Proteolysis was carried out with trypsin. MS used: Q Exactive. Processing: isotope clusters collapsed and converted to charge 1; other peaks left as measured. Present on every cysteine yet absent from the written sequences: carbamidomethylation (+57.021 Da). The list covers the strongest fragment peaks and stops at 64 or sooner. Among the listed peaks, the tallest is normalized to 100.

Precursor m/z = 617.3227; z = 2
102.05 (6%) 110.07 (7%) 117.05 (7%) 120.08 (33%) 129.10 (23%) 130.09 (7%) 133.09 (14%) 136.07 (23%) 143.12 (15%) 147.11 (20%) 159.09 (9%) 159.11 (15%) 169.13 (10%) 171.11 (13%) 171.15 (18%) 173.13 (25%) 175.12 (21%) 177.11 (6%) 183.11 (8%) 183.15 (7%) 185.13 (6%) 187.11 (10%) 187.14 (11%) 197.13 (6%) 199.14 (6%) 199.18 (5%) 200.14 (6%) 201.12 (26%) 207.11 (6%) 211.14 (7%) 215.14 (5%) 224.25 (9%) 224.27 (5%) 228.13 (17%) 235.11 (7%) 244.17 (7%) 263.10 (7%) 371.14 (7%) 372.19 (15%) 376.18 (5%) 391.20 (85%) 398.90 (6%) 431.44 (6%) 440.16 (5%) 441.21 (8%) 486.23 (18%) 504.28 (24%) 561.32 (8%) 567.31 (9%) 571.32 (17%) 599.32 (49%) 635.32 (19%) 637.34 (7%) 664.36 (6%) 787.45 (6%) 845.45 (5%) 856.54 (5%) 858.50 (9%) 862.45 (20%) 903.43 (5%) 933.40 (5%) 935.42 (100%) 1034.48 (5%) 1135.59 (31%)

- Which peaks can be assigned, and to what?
  147.11 = y1; 391.20 = y3; 504.28 = y4; 635.32 = y5; 862.45 = y7; 372.19 = b3; 486.23 = b4; 599.32 = b5; 129.10 = y1-H2O; 130.09 = y1-NH3; 571.32 = a5; 120.08 = imm(F)

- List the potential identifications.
  (-17.03)-QFINLMLPM(+15.99)K
Match confidence: 0.99

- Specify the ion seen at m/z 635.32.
  The signal at m/z 635.32 corresponds to y5, namely the last 5 residues (MLPMK), charge 1+.

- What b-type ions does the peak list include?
  b3, b4 and b5.

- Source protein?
  DNA-dependent protein kinase catalytic subunit (PRKDC, P78527), residues 3966 to 3975.

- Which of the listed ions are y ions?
  y1, y3, y4, y5 and y7.